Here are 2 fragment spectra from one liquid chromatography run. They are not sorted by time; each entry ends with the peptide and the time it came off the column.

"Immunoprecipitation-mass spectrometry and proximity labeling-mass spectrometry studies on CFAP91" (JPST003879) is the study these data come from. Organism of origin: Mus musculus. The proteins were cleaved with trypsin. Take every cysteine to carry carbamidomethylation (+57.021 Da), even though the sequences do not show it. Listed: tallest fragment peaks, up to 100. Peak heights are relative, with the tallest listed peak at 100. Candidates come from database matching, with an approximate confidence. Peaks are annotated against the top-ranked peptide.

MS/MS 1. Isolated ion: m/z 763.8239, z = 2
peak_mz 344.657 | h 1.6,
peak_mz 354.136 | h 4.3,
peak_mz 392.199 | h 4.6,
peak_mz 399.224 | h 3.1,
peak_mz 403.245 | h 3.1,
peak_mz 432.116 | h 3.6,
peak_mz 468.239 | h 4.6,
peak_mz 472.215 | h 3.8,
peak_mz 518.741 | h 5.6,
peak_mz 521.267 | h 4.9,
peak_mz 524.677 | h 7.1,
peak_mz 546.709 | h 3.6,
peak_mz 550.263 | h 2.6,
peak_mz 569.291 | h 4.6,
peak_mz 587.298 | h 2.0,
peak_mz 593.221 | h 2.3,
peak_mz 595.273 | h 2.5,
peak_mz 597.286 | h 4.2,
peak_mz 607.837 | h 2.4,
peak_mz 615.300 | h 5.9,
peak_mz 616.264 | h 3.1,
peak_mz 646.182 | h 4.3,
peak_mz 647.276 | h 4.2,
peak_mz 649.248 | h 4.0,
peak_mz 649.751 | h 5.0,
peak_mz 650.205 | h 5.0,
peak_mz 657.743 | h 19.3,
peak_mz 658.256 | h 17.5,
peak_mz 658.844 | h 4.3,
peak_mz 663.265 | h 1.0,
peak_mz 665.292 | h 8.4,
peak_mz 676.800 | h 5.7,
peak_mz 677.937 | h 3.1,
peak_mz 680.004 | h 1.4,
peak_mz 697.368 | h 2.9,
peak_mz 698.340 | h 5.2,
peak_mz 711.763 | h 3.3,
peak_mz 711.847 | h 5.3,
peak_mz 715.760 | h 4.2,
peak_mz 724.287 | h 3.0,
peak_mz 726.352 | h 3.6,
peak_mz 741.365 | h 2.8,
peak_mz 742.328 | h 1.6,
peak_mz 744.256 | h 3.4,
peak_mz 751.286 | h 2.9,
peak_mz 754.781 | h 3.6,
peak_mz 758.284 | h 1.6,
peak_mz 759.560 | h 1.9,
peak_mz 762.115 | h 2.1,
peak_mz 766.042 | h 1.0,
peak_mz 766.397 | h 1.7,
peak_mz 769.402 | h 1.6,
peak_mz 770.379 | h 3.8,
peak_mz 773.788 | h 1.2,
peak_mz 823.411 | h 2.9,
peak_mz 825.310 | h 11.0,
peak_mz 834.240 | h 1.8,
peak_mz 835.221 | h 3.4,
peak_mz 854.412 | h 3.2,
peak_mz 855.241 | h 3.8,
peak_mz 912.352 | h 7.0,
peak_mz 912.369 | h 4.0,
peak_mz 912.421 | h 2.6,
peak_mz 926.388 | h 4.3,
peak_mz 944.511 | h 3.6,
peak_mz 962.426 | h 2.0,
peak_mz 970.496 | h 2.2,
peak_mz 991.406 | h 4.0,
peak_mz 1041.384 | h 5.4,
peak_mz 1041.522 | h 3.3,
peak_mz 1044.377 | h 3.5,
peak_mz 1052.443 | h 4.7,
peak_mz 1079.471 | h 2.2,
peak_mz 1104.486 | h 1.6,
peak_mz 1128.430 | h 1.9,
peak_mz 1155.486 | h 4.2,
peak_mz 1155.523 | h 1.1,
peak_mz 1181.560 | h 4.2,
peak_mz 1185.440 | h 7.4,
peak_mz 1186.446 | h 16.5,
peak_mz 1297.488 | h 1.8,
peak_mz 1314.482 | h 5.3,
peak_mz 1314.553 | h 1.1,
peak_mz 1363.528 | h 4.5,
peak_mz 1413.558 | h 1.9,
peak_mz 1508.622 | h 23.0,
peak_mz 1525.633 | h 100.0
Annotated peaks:
y5 550.263
y6 +D 665.292
y7 +C 825.310
y8 +S 912.352
y9 +E 1041.384
y10 +S 1128.430
y11 +G 1185.440
y11 2+ 593.221
y12 +E 1314.482
y12 2+ 657.743
y13 +V 1413.558
b4 399.224
b6 +SE 615.300
y6-H2O 647.276
y12-NH3 1297.488
y12-NH3 2+ 649.248
b5-H2O 468.239
b6-H2O 597.286
a6 587.298
y12-NH3 2+ iso1 649.751
Candidate: IVEGSESCDCGSVK
ID confidence: 99%
Runners-up: none in contention
Elution time: 3.7 minutes

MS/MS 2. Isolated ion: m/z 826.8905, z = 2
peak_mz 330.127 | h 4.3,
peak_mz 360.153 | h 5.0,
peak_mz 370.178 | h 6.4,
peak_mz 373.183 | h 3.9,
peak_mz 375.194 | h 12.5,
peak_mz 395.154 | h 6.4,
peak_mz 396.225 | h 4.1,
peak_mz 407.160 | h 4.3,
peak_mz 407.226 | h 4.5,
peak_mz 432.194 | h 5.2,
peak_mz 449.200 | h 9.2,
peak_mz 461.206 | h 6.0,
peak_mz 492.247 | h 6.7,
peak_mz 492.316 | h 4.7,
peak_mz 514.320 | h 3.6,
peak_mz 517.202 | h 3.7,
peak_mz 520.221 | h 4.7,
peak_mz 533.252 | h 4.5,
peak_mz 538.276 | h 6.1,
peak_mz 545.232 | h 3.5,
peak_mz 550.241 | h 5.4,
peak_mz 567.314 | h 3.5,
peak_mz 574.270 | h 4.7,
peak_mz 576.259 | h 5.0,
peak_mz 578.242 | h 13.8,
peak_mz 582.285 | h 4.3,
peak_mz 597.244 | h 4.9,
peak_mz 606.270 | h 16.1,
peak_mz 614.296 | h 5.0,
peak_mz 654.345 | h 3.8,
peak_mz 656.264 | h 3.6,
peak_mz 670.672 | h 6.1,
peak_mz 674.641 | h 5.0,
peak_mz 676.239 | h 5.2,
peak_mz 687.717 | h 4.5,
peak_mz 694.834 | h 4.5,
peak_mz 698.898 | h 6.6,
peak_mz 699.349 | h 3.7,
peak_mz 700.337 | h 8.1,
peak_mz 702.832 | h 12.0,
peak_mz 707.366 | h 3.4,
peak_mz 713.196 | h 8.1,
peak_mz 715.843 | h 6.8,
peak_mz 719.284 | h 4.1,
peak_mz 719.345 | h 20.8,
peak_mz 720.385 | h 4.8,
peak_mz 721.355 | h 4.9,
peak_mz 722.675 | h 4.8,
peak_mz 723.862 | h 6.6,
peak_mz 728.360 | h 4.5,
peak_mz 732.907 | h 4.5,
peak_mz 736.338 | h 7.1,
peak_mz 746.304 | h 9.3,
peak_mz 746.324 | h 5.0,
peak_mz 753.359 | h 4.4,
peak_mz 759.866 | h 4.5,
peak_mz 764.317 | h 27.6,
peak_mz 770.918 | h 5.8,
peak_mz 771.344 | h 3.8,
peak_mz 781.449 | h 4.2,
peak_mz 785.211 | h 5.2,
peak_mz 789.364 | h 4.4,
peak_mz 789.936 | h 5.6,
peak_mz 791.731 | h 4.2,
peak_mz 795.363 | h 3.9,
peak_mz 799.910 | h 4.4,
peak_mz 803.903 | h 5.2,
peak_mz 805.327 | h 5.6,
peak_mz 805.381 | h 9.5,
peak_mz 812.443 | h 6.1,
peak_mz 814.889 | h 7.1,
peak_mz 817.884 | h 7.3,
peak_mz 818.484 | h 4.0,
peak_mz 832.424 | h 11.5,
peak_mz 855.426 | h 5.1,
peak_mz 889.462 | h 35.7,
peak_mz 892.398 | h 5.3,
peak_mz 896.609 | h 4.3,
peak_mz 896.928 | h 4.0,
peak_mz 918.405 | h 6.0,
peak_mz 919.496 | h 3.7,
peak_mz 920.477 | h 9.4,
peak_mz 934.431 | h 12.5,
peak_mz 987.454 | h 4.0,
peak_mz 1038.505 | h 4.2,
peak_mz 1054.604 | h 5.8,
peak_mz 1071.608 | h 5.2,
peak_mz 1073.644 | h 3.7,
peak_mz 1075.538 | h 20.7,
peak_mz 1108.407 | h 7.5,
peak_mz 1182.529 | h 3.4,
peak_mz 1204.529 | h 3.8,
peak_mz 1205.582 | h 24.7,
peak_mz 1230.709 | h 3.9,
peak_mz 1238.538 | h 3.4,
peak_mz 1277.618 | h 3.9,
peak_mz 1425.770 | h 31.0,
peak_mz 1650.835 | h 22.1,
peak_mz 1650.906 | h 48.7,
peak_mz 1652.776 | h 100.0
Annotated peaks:
y5 606.270
y6 +L 719.345
y8 +GL 889.462
y9 +W 1075.538
y9 2+ 538.276
y12 2+ +AEE 702.832
y13 2+ +T 753.359
b4 449.200
b5 +E 578.242
b6 +W 764.317
b8 +GL 934.431
b6-H2O 746.324
prec-H2O 2+ 817.884
prec 1652.776
internal AEE 330.127
Candidate: FTAEEWGLLDDTQK
ID confidence: 99%
Runners-up: none in contention
Elution time: 13.7 minutes